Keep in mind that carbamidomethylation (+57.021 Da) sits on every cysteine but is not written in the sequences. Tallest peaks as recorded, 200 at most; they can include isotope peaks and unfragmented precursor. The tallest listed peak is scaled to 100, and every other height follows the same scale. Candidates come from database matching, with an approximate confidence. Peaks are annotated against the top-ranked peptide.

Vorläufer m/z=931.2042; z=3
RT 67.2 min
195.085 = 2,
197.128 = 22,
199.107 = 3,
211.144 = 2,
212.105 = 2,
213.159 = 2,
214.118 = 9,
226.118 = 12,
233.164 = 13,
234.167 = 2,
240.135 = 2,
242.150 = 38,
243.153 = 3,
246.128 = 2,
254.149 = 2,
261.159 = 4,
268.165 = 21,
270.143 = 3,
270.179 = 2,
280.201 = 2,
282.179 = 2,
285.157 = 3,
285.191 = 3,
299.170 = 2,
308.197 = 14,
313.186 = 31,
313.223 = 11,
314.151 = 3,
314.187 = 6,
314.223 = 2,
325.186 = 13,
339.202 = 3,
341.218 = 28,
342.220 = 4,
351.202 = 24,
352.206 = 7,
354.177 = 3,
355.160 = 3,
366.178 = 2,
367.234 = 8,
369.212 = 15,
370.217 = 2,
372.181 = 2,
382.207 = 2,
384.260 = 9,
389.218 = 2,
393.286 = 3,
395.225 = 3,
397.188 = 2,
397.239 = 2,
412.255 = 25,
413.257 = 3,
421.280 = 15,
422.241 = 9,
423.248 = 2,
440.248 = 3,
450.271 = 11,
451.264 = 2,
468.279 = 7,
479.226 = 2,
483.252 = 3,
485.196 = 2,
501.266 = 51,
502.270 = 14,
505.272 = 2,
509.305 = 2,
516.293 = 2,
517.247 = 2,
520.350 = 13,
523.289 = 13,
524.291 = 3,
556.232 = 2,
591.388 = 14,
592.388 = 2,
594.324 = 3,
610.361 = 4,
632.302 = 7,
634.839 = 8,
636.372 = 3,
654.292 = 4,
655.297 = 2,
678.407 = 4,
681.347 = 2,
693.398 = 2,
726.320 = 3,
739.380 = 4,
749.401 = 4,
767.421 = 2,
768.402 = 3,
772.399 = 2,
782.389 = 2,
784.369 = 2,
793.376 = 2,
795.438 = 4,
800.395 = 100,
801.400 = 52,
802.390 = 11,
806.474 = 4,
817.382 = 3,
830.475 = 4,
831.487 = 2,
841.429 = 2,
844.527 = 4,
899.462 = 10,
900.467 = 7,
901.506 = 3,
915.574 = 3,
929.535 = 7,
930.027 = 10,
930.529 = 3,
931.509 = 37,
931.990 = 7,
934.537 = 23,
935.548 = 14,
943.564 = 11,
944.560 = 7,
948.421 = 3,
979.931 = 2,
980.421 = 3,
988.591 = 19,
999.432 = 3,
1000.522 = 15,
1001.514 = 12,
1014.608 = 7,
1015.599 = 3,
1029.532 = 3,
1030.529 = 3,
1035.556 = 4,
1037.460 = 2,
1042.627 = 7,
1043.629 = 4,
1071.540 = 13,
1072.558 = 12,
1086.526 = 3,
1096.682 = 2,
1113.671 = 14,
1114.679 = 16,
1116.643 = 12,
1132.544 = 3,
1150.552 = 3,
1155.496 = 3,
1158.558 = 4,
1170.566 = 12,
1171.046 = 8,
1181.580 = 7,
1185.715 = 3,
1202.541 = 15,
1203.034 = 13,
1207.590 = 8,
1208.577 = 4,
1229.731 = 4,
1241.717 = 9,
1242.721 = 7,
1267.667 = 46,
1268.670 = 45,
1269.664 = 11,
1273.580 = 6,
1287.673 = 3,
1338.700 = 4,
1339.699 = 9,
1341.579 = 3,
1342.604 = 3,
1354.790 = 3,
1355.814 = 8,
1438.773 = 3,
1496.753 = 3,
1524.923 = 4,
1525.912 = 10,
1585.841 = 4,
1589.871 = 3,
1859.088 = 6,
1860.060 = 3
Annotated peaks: 501.266 -> y4; 632.302 -> y5 +M; 800.395 -> y7 +PA; 899.462 -> y8 +V; 1000.522 -> y9 +T; 1071.540 -> y10 +A; 1267.667 -> y12 +PV; 1338.700 -> y13 +A; 929.535 -> y18^2+; 242.150 -> b3 +AVA; 341.218 -> b4 +V; 412.255 -> b5 +A; 509.305 -> b6 +P; 610.361 -> b7 +T; 806.474 -> b9 +PV; 934.537 -> b10 +Q; 1241.717 -> b13 +PPI; 1354.790 -> b14 +I; 1524.923 -> b16 +VA; 483.252 -> y4-H2O; 782.389 -> y7-H2O; 767.421 -> y15-NH3^2+; 313.223 -> a4; 384.260 -> a5; 268.165 -> int VAP; 270.143 -> int APT; 270.179 -> int VAV; 308.197 -> int PPI; 325.186 -> int PVQ; 339.202 -> int AVAP; 355.160 -> int PQE; 367.234 -> int VAPV; 369.212 -> int VAPT; 395.225 -> int PTPV; 397.188 -> int PAMP; 421.280 -> int PPII; 422.241 -> int PVQP; 468.279 -> int PVATV; 520.350 -> int PPIIV; 523.289 -> int PTPVQ; 591.388 -> int PPIIVA; 654.292 -> int PAMPQE; 243.153 -> b3 isotope; 314.223 -> a4 isotope; 342.220 -> b4 isotope; 370.217 -> int VAPT isotope; 413.257 -> b5 isotope; 423.248 -> int PVQP isotope; 502.270 -> y4 isotope; 524.291 -> int PTPVQ isotope; 592.388 -> int PPIIVA isotope; 655.297 -> int PAMPQE isotope; 801.400 -> y7 isotope; 900.467 -> y8 isotope; 935.548 -> b10 isotope; 1242.721 -> b13 isotope; 1268.670 -> y12 isotope; 1269.664 -> y12 2nd isotope
Proposed peptides: {"AVAVAPTPVQPPIIVAPVATVPAMPQEK": "99%"}
Calculated mass: 2790.5718 Da; Explained intensity: 54%; Source protein: Ribosome-binding protein 1 (RRBP1, Q9P2E9); Organism: Homo sapiens; Neutral mass: 2790.591 Da; Order taken from the database: A1-A3, P8-V9, P11-I13, P17-V18, P22-A23, P25-K28

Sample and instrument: Species sampled: Homo sapiens. The spectra were recorded with HCD fragmentation.